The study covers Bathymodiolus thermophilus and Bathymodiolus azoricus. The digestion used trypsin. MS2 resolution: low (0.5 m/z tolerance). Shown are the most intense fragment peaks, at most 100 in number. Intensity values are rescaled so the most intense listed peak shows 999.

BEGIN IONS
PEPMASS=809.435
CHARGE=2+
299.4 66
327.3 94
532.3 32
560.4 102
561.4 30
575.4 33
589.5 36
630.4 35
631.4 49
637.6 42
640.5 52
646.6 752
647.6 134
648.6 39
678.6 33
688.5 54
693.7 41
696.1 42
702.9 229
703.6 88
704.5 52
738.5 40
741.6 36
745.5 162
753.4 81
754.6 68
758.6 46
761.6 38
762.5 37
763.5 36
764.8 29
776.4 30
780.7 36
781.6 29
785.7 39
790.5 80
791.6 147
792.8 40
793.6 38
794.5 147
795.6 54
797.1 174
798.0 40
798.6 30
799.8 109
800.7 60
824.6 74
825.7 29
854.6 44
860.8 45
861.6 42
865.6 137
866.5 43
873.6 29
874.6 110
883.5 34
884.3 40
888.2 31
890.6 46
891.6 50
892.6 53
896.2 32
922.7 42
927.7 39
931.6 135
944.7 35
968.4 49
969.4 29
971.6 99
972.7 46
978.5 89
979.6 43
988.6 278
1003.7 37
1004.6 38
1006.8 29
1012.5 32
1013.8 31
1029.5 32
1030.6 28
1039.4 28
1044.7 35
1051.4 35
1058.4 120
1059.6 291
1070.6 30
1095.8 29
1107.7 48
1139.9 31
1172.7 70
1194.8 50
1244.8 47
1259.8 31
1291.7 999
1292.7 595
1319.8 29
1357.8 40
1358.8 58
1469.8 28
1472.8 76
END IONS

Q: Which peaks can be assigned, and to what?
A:
- 299.4: a4
- 327.3: b4
- 560.4: y4
- 561.4: y4 isotope
- 630.4: y5-NH3
- 640.5: b7
- 646.6: y11^2
- 702.9: y12^2
- 753.4: b8
- 776.4: y6-H2O
- 794.5: y6
- 795.6: y6 isotope
- 824.6: b9
- 825.7: b9 isotope
- 865.6: y7
- 866.5: y7 isotope
- 971.6: b10
- 972.7: b10 isotope
- 978.5: y8
- 979.6: y8 isotope
- 1058.4: b11
- 1107.7: y9
- 1194.8: y10
- 1244.8: b12
- 1291.7: y11
- 1292.7: y11 isotope
- 1357.8: b13

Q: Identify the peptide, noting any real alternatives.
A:
- GGVIPSELAFSWINK (very high)

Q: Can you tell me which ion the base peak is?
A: The signal at m/z 1291.7 corresponds to y11, namely the last 11 residues (PSELAFSWINK), charge 1+.